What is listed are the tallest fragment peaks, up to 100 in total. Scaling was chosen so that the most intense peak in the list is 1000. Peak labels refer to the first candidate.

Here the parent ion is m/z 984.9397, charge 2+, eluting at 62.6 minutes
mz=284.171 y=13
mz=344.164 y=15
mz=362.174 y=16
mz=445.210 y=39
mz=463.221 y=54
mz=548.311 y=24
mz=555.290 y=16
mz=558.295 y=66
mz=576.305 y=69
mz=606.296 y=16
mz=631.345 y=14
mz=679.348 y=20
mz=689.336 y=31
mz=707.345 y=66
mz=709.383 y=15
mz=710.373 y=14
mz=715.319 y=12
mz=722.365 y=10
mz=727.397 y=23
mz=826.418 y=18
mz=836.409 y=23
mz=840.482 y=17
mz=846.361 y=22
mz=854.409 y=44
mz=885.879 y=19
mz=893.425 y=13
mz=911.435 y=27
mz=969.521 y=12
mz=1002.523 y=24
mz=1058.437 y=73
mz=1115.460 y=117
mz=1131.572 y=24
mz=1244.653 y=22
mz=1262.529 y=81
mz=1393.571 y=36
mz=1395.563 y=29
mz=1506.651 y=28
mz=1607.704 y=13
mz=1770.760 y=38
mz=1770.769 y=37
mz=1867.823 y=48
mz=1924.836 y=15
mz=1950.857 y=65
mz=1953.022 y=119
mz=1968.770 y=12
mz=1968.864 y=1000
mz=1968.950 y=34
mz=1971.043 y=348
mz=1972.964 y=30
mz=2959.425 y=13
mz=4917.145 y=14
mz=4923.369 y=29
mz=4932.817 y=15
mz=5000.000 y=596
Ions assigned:
y_2: 284.171
y_5: 555.290
y_6: 715.319
y_7: 846.361
y_9: 1058.437
y_10: 1115.460
y_11: 1262.529
y_12: 1393.571
y_13: 1506.651
y_14: 1607.704
y_15: 1770.769
y_15(2+): 885.879
y_16: 1867.823
b_3: 362.174
b_4: 463.221
b_5: 576.305
b_6: 707.345
b_7: 854.409
b_8: 911.435
b_3-H2O: 344.164
b_4-H2O: 445.210
b_5-H2O: 558.295
b_6-H2O: 689.336
b_7-H2O: 836.409
b_8-H2O: 893.425
a_5: 548.311
a_6: 679.348
a_7: 826.418
p: 1968.864
internal PYTIM: 606.296
Candidate: TPYTIMFGPDMC(cam)GVDHK (near certain, 99%)
Modifications: carbamidomethylation on C12; Elemental formula: C86H129N21O26S3; Precursor mass error: +3.5 ppm; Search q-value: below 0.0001; Residues whose order the peaks leave open: P9-D10, G13-D15, H16-K17

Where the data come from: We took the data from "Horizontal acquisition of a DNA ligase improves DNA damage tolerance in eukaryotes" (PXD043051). Species of origin: Adineta vaga. The enzyme used for digestion was trypsin. Measurements were performed with timsTOF Pro as the instrument.